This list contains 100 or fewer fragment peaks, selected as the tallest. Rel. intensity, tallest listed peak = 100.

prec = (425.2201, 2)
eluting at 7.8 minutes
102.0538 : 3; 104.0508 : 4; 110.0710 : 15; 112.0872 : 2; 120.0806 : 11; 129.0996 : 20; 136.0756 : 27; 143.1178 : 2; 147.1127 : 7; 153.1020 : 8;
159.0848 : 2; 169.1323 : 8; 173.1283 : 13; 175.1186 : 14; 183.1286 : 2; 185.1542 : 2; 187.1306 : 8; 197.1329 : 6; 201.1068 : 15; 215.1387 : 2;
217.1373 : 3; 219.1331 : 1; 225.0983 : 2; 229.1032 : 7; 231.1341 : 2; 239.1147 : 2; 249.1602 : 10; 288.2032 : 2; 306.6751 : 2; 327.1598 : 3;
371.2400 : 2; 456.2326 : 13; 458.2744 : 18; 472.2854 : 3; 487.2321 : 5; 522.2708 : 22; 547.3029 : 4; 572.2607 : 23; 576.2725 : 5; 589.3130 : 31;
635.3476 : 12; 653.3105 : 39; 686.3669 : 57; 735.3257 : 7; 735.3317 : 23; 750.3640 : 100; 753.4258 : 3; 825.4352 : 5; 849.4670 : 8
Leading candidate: VPMM[+15.9949]SLR (98%)
Modified residues: oxidation on M4 | Formula: C35H64N10O10S2 | Intensity explained: 51% | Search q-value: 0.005 | Neutral mass: 848.426 Da | Stretches of unproven order: M4-S5
What each peak is: 175.1186 is y1 +R | 288.2032 is y2 +L | 522.2708 is y4 +M[+15.9949]S | 653.3105 is y5 +M | 327.1598 is y5++ | 750.3640 is y6 +P | 458.2744 is y4-CH4SO | 589.3130 is y5-CH4SO | 686.3669 is y6-CH4SO | 169.1323 is a2 | 104.0508 is immonium M | 112.0872 is immonium R-NH3

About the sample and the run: Proteolysis was carried out with trypsin.